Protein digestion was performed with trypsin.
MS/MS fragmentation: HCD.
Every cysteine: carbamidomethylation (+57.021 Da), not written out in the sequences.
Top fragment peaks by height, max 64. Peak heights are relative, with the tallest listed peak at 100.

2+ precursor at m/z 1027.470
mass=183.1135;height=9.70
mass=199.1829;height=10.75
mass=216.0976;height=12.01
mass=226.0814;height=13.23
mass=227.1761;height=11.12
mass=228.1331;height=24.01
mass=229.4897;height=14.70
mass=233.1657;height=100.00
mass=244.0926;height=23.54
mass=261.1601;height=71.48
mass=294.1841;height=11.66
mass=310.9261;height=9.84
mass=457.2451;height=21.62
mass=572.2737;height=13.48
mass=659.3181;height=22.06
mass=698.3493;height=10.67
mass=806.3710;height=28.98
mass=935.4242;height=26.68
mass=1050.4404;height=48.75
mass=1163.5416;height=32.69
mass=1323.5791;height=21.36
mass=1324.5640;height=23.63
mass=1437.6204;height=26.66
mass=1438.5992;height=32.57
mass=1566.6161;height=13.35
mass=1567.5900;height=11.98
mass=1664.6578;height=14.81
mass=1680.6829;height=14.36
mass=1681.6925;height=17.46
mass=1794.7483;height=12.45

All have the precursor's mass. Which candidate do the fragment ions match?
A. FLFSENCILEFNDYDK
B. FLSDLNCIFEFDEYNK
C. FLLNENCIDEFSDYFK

Answer: C
Match counts for b and y ions: 1 for A, 1 for B and 12 for C.

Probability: 99%
What each peak is: 199.1829 int LL-CO; 216.0976 int NE-CO; 226.0814 int NE-H2O; 227.1761 int LL; 228.1331 int LN; 233.1657 a2; 244.0926 int NE; 261.1601 b2; 294.1841 y2; 457.2451 y3; 572.2737 y4; 806.3710 y6; 935.4242 y7; 1050.4404 y8; 1163.5416 y9; 1323.5791 y10; 1437.6204 y11; 1566.6161 y12; 1680.6829 y13; 1681.6925 y13 isotope